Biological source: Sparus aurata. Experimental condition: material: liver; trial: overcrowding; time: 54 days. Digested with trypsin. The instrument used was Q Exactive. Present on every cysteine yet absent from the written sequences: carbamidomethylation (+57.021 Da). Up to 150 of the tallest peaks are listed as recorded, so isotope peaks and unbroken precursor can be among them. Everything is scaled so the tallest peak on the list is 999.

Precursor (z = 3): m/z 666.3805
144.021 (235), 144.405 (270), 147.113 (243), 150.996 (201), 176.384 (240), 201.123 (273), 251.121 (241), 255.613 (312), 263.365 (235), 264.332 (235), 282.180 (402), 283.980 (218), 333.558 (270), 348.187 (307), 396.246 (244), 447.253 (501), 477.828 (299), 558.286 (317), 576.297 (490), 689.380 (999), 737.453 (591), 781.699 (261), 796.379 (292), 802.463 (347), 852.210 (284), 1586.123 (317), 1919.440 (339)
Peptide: DKLPLAVVGSNTIIEVNSK [highly likely]
Modifications: none | Formula: C88H153N23O29 | Mass error: -0.4 ppm | Intensity explained: 47% | Cleavages seen: 7 of 18 | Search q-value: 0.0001 | Protein match: Septin (SEPTIN7, A0A671WQF6) | Taxon: Sparus aurata | Order not fixed by the main ion series: D1-V7, V8-T12, N17-S18
Annotated peaks:
- 689.380: y6+
- 737.453: b7+
- 447.253: y4+
- 576.297: y5+
- 282.180: int(PLA)
- 802.463: y7+
- 558.286: y5-H2O+
- 348.187: y3+
- 147.113: y1+